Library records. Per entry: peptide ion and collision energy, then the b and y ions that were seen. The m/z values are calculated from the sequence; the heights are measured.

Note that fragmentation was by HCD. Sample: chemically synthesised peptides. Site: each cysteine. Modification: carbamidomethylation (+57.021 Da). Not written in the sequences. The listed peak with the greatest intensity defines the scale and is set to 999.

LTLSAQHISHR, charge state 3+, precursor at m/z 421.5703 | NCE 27
175.119 / 95 <y1>,
215.139 / 242 <b2>,
312.178 / 35 <y2>,
325.180 / 95 <y5++>,
389.209 / 35 <y6++>,
399.210 / 236 <y3>,
424.728 / 171 <y7++>,
468.244 / 679 <y8++>,
512.294 / 165 <y4>,
524.786 / 999 <y9++>,
575.310 / 678 <y10++>,
649.353 / 225 <y5>,
751.410 / 19 <b7>,
777.411 / 80 <y6>,
848.449 / 45 <y7>,
935.481 / 111 <y8>

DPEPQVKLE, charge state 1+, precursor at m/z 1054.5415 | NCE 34
213.087 / 129 <b2>,
261.145 / 49 <y2>,
342.130 / 358 <b3>,
389.239 / 491 <y3>,
439.182 / 81 <b4>,
488.308 / 260 <y4>,
567.241 / 460 <b5>,
616.366 / 38 <y5>,
666.309 / 414 <b6>,
713.419 / 999 <y6>,
794.404 / 74 <b7>,
842.462 / 27 <y7>,
907.488 / 161 <b8>,
939.515 / 471 <y8>

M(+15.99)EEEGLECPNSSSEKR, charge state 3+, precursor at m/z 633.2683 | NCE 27
175.119 / 90 <y1>,
277.085 / 428 <b2>,
303.214 / 162 <y2>,
303.664 / 34 <y5++>,
347.180 / 47 <y6++>,
404.201 / 15 <y7++>,
406.128 / 296 <b3>,
452.728 / 717 <y8++>,
519.289 / 75 <y4>,
532.743 / 585 <y9++>,
535.170 / 134 <b4>,
592.192 / 83 <b5>,
597.264 / 380 <y10++>,
606.321 / 108 <y5>,
653.806 / 179 <y11++>,
682.317 / 869 <y12++>,
693.353 / 298 <y6>,
705.276 / 158 <b6>,
746.838 / 709 <y13++>,
807.396 / 189 <y7>,
811.360 / 959 <y14++>,
834.319 / 213 <b7>,
875.881 / 239 <y15++>,
904.448 / 999 <y8>,
994.349 / 89 <b8>,
1064.479 / 218 <y9>,
1193.521 / 89 <y10>

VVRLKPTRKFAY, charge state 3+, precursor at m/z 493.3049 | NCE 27
182.081 / 578 <y1>,
199.144 / 29 <b2>,
253.118 / 130 <y2>,
298.716 / 49 <b5++>,
347.242 / 28 <b6++>,
355.245 / 39 <b3>,
441.745 / 261 <y7++>,
468.329 / 25 <b4>,
475.817 / 41 <b8++>,
539.864 / 118 <b9++>,
596.424 / 199 <b5>,
613.398 / 247 <b10++>,
648.917 / 999 <b11++>,
689.919 / 66 <y11++>,
785.430 / 40 <y6>,
882.483 / 153 <y7>

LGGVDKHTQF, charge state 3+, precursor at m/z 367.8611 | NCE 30
166.086 / 999 <y1>,
171.113 / 753 <b2>,
228.134 / 60 <b3>,
294.145 / 165 <y2>,
330.677 / 62 <y5++>,
388.190 / 135 <y6++>,
395.193 / 141 <y3>,
437.725 / 173 <y7++>,
466.235 / 235 <y8++>,
494.746 / 673 <y9++>,
532.251 / 220 <y4>,
660.346 / 166 <y5>,
775.373 / 445 <y6>,
874.442 / 50 <y7>

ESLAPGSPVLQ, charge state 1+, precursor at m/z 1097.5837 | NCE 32
147.076 / 60 <y1>,
217.082 / 19 <b2>,
260.160 / 360 <y2>,
330.166 / 90 <b3>,
359.229 / 14 <y3>,
401.203 / 60 <b4>,
456.282 / 771 <y4>,
498.256 / 7 <b5>,
543.314 / 84 <y5>,
555.277 / 8 <b6>,
600.335 / 14 <y6>,
642.309 / 73 <b7>,
697.388 / 999 <y7>,
739.362 / 13 <b8>,
768.425 / 130 <y8>,
838.430 / 32 <b9>,
881.509 / 6 <y9>,
951.515 / 20 <b10>

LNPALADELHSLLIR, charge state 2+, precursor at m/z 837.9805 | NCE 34
175.119 / 210 <y1>,
228.134 / 517 <b2>,
288.203 / 87 <y2>,
325.187 / 107 <b3>,
396.224 / 262 <b4>,
401.287 / 128 <y3>,
426.277 / 14 <y7++>,
490.798 / 17 <y8++>,
509.308 / 56 <b5>,
514.371 / 94 <y4>,
548.311 / 49 <y9++>,
580.345 / 17 <b6>,
583.830 / 118 <y10++>,
601.403 / 384 <y5>,
640.372 / 244 <y11++>,
675.891 / 124 <y12++>,
724.417 / 874 <y13++>,
738.462 / 570 <y6>,
781.438 / 46 <y14++>,
824.415 / 20 <b8>,
851.546 / 314 <y7>,
937.499 / 7 <b9>,
980.589 / 388 <y8>,
1074.558 / 8 <b10>,
1095.616 / 598 <y9>,
1161.590 / 27 <b11>,
1166.653 / 999 <y10>,
1274.674 / 20 <b12>,
1279.737 / 523 <y11>,
1350.774 / 165 <y12>,
1387.758 / 13 <b13>,
1447.827 / 301 <y13>

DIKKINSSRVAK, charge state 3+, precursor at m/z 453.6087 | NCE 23
147.113 / 51 <y1>,
229.118 / 96 <b2>,
324.195 / 11 <y6++>,
381.217 / 32 <y7++>,
437.759 / 108 <y8++>,
485.308 / 19 <b4>,
501.806 / 338 <y9++>,
521.804 / 13 <b9++>,
560.352 / 26 <y5>,
565.854 / 999 <y10++>,
571.338 / 21 <b10++>,
606.857 / 138 <b11++>,
622.396 / 18 <y11++>,
647.383 / 28 <y6>,
874.510 / 17 <y8>

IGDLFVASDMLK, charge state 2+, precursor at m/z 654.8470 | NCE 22
147.113 / 82 <y1>,
171.113 / 98 <b2>,
260.197 / 37 <y2>,
286.140 / 462 <b3>,
391.237 / 37 <y3>,
399.224 / 320 <b4>,
455.739 / 8 <y8++>,
506.264 / 66 <y4>,
512.281 / 8 <y9++>,
546.292 / 410 <b5>,
569.794 / 19 <y10++>,
593.296 / 269 <y5>,
598.305 / 19 <y11++>,
645.361 / 289 <b6>,
664.333 / 777 <y6>,
716.398 / 99 <b7>,
763.402 / 999 <y7>,
803.430 / 20 <b8>,
910.470 / 914 <y8>,
918.457 / 23 <b9>,
1023.554 / 146 <y9>,
1049.497 / 20 <b10>,
1138.581 / 142 <y10>,
1162.581 / 41 <b11>,
1195.603 / 213 <y11>

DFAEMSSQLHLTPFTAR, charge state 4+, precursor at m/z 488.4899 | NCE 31
175.119 / 300 <y1>,
246.156 / 82 <y2>,
263.103 / 999 <b2>,
334.140 / 222 <b3>,
347.204 / 137 <y3>,
424.235 / 48 <y11+++>,
463.182 / 80 <b4>,
471.761 / 46 <y8++>,
494.272 / 76 <y4>,
591.325 / 186 <y5>,
592.333 / 71 <y10++>,
635.849 / 101 <y11++>,
679.365 / 106 <y12++>,
692.373 / 124 <y6>,
744.885 / 100 <y13++>,
805.457 / 54 <y7>,
942.516 / 43 <y8>

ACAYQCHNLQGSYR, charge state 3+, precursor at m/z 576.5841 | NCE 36
175.119 / 253 <y1>,
232.075 / 665 <b2>,
303.112 / 176 <b3>,
338.182 / 97 <y2>,
425.214 / 87 <y3>,
482.236 / 730 <y4>,
487.744 / 320 <y8++>,
567.759 / 293 <y9++>,
610.294 / 579 <y5>,
631.788 / 64 <y10++>,
713.320 / 296 <y11++>,
723.378 / 526 <y6>,
748.839 / 293 <y12++>,
837.421 / 999 <y7>,
974.480 / 678 <y8>,
1134.511 / 593 <y9>,
1262.569 / 131 <y10>

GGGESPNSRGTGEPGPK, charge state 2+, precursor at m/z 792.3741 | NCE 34
147.113 / 36 <y1>,
172.072 / 10 <b3>,
244.166 / 370 <y2>,
301.114 / 21 <b4>,
301.187 / 164 <y3>,
388.146 / 22 <b5>,
398.240 / 999 <y4>,
584.304 / 38 <y6>,
598.805 / 128 <y12++>,
642.321 / 250 <y13++>,
670.795 / 20 <b15++>,
706.842 / 23 <y14++>,
735.353 / 50 <y15++>,
742.373 / 54 <y8>,
842.375 / 43 <b9>,
898.474 / 16 <y9>,
1000.444 / 24 <b11>,
1057.466 / 58 <b12>,
1186.508 / 813 <b13>,
1196.602 / 128 <y12>,
1340.583 / 182 <b15>

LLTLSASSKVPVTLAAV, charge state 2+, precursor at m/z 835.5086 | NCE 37
118.086 / 154 <y1>,
189.123 / 313 <y2>,
227.175 / 999 <b2>,
260.160 / 82 <y3>,
328.223 / 889 <b3>,
441.307 / 72 <b4>,
451.271 / 30 <b9++>,
474.292 / 30 <y5>,
528.339 / 107 <b5>,
536.324 / 39 <y11++>,
549.332 / 74 <b11++>,
599.376 / 78 <b6>,
649.390 / 31 <b13++>,
670.413 / 152 <y7>,
686.408 / 74 <b7>,
901.535 / 187 <b9>,
984.609 / 40 <y10>,
1000.604 / 858 <b10>,
1071.641 / 154 <y11>,
1097.656 / 34 <b11>,
1196.725 / 103 <b12>,
1297.773 / 155 <b13>

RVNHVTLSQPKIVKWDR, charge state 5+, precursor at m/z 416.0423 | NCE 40
175.119 / 999 <y1>,
254.143 / 106 <b4++>,
256.177 / 26 <b2>,
290.146 / 173 <y2>,
303.175 / 17 <b8+++>,
303.677 / 59 <b5++>,
354.201 / 152 <b6++>,
370.220 / 272 <b3>,
410.743 / 38 <b7++>,
454.259 / 56 <b8++>,
472.787 / 22 <y7++>,
476.225 / 260 <y3>,
507.279 / 411 <b4>,
518.288 / 59 <b9++>,
521.314 / 66 <y8++>,
604.320 / 156 <y4>,
606.347 / 55 <b5>,
685.401 / 24 <y11++>,
703.389 / 169 <y5>,
707.395 / 95 <b6>,
816.473 / 127 <y6>,
944.568 / 35 <y7>,
1041.620 / 62 <y8>